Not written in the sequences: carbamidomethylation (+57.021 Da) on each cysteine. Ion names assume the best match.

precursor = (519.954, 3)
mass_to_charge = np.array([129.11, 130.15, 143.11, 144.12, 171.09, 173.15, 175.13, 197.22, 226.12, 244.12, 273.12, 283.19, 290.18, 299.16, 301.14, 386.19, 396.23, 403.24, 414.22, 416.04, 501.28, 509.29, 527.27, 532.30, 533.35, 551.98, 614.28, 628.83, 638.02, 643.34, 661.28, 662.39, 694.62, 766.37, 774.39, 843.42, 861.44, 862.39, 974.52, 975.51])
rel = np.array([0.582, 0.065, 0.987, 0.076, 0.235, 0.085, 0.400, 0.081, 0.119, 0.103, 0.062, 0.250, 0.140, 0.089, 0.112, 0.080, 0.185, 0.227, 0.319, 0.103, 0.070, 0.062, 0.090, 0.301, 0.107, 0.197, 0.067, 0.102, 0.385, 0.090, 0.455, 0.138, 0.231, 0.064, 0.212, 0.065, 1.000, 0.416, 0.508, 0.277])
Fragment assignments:
ion	m/z
a2	143.11
b2	171.09
y1	175.13
y2-NH3	273.12
y2	290.18
y3-NH3	386.19
y3	403.24
y13+++	501.28
y4	532.30
y4 isotope	533.35
y9++	551.98
y11-H2O++	628.83
y11++	638.02
y5-H2O	643.34
y5	661.28
y5 isotope	662.39
y12++	694.62
b8-H2O	766.37
y6	774.39
y7-H2O	843.42
y7	861.44
y7 isotope	862.39
y8	974.52
y8 isotope	975.51
Sequence: GLIGDKLSLEELDR
Confidence: confident
Calculated mass: 1556.8410 Da
Share of listed intensity explained: 74%
Cleavages seen: 12 of 13
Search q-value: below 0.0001
Protein match: Fumarate hydratase class II (fumC, A0R2U8)
Organism: Mycolicibacterium smegmatis

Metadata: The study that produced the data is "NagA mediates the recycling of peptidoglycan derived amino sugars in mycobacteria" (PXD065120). This one is from Mycolicibacterium smegmatis. Experimental condition: material: whole cells; medium: Middlebrook 7H9; time: mid-exponential phase (OD600 0.8); genotype: nagA deletion mutant. Digestion protease: trypsin. Instrument used: Orbitrap Fusion. MS2 resolution: low (0.5 m/z tolerance).